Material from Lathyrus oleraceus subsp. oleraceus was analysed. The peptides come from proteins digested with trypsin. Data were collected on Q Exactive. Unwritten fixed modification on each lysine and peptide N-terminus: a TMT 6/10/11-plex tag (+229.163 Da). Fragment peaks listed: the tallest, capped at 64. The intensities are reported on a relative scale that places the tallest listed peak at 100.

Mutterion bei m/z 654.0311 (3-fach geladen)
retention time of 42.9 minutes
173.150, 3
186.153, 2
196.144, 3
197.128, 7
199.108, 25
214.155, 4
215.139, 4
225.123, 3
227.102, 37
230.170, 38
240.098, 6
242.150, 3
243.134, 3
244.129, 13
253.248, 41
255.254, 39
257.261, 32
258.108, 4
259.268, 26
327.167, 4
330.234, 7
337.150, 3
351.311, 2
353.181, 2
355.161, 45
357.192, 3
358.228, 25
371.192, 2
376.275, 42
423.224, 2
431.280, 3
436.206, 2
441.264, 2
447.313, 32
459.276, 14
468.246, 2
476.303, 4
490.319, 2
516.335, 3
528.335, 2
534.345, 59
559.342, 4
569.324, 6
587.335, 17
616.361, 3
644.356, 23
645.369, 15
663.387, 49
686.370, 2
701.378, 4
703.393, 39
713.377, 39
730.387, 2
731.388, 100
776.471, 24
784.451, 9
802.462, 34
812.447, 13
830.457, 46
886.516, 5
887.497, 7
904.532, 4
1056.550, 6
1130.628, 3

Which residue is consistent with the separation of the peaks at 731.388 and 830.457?
The gap equals 99.069 and corresponds to valine (V), which has a residue mass of 99.068.

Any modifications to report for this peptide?
None to report.

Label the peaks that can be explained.
y1: 376.28
y2: 447.31
y3: 534.35
y4: 663.39
y5: 776.47
y6: 904.53
y8: 1130.63
b1: 358.23
b2: 459.28
b3: 587.34
b4: 644.36
b5: 731.39
b6: 830.46
b8: 1056.55
y3-H2O: 516.34
y6-H2O: 886.52
y6-NH3: 887.50
b2-H2O: 441.26
b3-H2O: 569.32
b5-H2O: 713.38
b6-H2O: 812.45
a1: 330.23
a2: 431.28
a3: 559.34
a4: 616.36
a5: 703.39
a6: 802.46
int. VP: 197.13
int. PE-CO: 199.11
int. QL-CO: 214.16
int. LE-CO: 215.14
int. LE-H2O: 225.12
int. PE: 227.10
int. EQ-H2O: 240.10
int. QL: 242.15
int. LE: 243.13
int. GSV: 244.13
int. EQ: 258.11
int. PEQ-H2O: 337.15
int. EQL-H2O: 353.18
int. PEQ: 355.16
int. EQL: 371.19
int. PEQL: 468.25
whole tag: 230.17

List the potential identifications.
QTQGSVPEQLESAK
Estimated probability: 99%